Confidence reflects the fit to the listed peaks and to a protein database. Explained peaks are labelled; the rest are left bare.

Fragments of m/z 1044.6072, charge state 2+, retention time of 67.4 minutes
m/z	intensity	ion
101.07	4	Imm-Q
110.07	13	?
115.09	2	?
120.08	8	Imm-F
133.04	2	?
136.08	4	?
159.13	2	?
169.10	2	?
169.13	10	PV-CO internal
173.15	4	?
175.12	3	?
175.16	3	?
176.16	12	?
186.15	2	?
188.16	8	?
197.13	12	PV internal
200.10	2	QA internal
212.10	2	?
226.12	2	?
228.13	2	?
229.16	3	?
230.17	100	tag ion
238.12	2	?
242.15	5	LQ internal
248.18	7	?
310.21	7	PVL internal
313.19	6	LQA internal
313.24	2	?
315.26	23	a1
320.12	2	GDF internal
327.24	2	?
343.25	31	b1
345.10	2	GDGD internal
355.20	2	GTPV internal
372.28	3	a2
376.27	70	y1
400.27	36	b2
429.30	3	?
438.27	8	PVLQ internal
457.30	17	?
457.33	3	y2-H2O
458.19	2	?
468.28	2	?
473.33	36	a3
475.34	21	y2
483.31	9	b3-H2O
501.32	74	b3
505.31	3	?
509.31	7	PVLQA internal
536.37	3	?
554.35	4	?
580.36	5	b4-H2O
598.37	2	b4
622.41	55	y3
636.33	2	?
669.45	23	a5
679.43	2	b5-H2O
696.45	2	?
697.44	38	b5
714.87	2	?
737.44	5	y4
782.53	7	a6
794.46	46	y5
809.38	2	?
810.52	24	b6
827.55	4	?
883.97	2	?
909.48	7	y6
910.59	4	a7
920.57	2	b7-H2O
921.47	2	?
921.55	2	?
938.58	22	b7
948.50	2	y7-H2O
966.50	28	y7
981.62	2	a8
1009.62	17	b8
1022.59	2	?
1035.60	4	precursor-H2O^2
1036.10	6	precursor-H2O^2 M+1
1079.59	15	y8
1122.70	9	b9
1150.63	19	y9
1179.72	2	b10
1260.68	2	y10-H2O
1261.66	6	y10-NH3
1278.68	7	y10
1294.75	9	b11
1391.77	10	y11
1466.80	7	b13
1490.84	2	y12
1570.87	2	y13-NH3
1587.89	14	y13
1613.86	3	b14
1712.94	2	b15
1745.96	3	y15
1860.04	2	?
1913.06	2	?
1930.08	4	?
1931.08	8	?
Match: (tmt)-LGTPVLQALGDGDFVK(tmt)
Estimated probability: 99%
Competing matches: nothing close
Chemical formula: C90[13C]8H160N20[15N]2O27
Monoisotopic mass: 2087.2032 Da
Precursor error: -1.6 ppm
Share of listed intensity explained: 86%
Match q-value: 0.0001
Residues the ladder does not order: none

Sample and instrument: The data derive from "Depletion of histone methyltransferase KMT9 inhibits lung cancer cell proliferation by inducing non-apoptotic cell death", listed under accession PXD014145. Sample organism: Homo sapiens. The study asks what the histone methyltransferase KMT9 does in lung cancer cells. A549 lung adenocarcinoma cells were transfected with control siRNA or siRNA against KMT9alpha (4 replicates each), and proteomes were compared by TMT multiplexing alongside RNA-Seq and functional assays. Experimental condition: strain: A549; material: cells; time: 3 days after transfection; medium: DMEM with 10% fetal calf serum; mixed conditions: siControl and siKMT9alpha knock-down, 4 replicates each. Digestion enzyme: trypsin. Fragmentation was carried out by HCD, with Q Exactive as the instrument.